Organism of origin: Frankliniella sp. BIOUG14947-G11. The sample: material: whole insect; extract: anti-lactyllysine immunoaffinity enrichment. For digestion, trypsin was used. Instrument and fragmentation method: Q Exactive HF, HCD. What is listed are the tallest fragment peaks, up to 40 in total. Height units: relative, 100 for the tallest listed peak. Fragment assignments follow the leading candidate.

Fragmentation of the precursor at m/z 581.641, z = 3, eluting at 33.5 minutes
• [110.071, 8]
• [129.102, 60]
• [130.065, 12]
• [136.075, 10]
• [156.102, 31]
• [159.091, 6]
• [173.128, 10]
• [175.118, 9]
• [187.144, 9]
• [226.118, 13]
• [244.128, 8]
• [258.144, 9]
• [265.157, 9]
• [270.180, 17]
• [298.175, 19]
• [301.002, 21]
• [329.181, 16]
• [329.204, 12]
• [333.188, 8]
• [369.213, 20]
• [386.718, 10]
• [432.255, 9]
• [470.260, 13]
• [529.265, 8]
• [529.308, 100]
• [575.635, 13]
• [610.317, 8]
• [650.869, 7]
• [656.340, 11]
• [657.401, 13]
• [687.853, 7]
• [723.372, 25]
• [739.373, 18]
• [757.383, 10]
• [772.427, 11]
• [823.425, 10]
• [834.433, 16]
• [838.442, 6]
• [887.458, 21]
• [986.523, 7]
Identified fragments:
ion	m/z
y1	175.118
y3	333.188
y4	432.255
y5	529.308
y5^2	265.157
y6	657.401
y6^2	329.204
y7	772.427
y7^2	386.718
y8	887.458
y9	986.523
y12^2	687.853
y13^2	723.372
y14^2	823.425
b2	298.175
b3	369.213
b4	470.260
b5	656.340
b6	757.383
b6-H2O	739.373
b7-H2O	838.442
a2	270.180
parent-H2O^3	575.635
internal DK	244.128
internal VGT	258.144
Imm-W	159.091
Interpretation: PK[Lactyl]ATWTVDDKPVGTR
Confidence: 90%
Not ruled out: none close
Modified residues: lactylation on K2
Explained intensity: 64%
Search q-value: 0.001
Precursor neutral mass: 1741.901 Da